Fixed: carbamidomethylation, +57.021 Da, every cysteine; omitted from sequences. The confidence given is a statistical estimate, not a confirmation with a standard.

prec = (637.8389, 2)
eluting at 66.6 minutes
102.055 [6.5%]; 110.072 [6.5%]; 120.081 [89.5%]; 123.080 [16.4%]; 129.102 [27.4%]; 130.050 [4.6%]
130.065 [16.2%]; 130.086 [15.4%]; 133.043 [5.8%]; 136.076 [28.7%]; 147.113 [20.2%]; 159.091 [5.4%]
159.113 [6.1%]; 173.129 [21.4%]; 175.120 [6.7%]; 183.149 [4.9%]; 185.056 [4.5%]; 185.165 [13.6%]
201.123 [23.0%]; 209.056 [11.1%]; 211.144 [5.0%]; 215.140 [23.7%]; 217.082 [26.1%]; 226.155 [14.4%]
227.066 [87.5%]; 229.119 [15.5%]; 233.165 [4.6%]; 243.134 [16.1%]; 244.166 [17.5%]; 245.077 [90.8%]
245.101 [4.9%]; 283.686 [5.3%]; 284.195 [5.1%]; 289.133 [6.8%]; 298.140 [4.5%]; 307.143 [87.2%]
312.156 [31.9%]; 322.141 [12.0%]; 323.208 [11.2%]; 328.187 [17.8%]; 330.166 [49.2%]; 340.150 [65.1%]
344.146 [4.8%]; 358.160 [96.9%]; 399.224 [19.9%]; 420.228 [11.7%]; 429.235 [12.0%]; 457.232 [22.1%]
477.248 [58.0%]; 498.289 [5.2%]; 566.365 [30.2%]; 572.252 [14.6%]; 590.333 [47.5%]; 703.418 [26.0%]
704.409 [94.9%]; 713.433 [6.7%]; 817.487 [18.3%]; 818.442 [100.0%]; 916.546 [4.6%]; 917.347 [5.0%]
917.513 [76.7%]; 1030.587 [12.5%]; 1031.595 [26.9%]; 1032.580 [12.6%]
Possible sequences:
1. (ac)-DSLVDIIGICK (confidence 99%)
Mods: acetylation on the N-terminus; Theoretical neutral mass: 1273.6588 Da; Precursor mass error: +3.5 ppm; Backbone bonds with an ion: 9 of 10; Neutral mass: 1273.663 Da
Peak assignments:
818.442: y7
358.160: b3
245.077: b2
227.066: b2-H2O
307.143: y2
917.513: y8
340.150: b3-H2O
477.248: y4
330.166: a3
590.333: y5
129.102: y1-H2O
217.082: a2
703.418: y6
201.123: SL internal
457.232: b4
173.129: SL-CO internal
147.113: y1
399.224: DIIG internal
328.187: LVD internal
229.119: DI internal
130.086: y1-NH3
572.252: b5
1030.587: y9
429.235: a4
420.228: y3
289.133: y2-H2O
133.043: immonium C(cam)
284.195: IIG internal
130.050: a1

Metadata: The sample was obtained from Homo sapiens. Recorded for this sample: tag: FLAG. Peptides were produced with trypsin as the protease. The spectra were recorded with HCD fragmentation.